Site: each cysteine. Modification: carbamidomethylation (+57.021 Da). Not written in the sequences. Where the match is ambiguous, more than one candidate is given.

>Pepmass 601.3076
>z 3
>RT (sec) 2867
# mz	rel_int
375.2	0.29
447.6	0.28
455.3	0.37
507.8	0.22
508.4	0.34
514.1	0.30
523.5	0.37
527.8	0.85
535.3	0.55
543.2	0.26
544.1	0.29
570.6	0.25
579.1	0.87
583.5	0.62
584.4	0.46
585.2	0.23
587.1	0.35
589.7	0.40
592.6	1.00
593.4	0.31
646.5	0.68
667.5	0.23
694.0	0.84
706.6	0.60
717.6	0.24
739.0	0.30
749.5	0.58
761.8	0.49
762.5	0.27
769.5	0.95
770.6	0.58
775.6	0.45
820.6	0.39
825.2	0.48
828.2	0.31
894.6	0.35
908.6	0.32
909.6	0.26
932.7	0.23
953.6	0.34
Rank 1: unassigned
Measured neutral mass: 1800.901 Da

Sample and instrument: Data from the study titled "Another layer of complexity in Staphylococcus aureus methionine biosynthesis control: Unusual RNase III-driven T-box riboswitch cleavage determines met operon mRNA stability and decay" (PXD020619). The sample comes from Staphylococcus aureus subsp. aureus str. Newman. Peptides were produced with trypsin as the protease. MS2 fragmentation method: CID. Fragment m/z values are accurate only to about 0.5.